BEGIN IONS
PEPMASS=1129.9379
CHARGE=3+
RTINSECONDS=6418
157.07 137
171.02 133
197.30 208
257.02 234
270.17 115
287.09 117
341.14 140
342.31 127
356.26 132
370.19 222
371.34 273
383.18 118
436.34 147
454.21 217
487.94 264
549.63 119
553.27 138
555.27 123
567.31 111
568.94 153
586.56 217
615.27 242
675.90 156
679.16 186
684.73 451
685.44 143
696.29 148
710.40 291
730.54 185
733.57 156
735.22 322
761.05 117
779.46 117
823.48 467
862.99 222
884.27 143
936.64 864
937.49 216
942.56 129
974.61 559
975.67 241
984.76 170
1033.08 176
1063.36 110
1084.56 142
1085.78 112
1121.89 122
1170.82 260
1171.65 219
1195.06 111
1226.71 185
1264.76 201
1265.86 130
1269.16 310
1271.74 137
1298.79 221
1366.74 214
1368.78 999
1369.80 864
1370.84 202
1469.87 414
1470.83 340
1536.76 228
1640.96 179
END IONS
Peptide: AGQIPATALLPTMTPDGLAVTPTPVPVVGSQMTR [high]
Modified residues: none
Intensity explained: 49%
Cleavages seen: 10 of 33
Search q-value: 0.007
Protein match: Splicing factor U2AF 65 kDa subunit (U2af2, P26369)
Measured neutral mass: 3386.792 Da
Residues the ladder does not order: A1-I4, P5-A8, P11-T14, P15-V20, P24-V25, P26-R34
Marked peaks:
- 157.07: y1-H2O
- 370.19: b4
- 487.94: y9^2
- 684.73: y13^2
- 710.40: b8
- 823.48: b9
- 936.64: b10
- 937.49: b10 13C
- 974.61: y9
- 975.67: y9 13C
- 1170.82: y11
- 1171.65: y11 13C
- 1226.71: y24^2
- 1271.74: y12
- 1366.74: b14
- 1368.78: y13
- 1369.80: y13 13C
- 1469.87: y14
- 1470.83: y14 13C

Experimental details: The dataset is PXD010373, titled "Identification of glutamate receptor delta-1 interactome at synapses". The sample comes from Mus musculus. Conditions of this sample: strain: Swiss; material: brain synaptic membrane fraction; time: postnatal day 15; extract: immunoprecipitation, on-bead tryptic digest. Proteins were digested with trypsin. For these measurements the instrument was Orbitrap Fusion Lumos and fragmentation was done by HCD. Fragment m/z values are accurate only to about 0.5.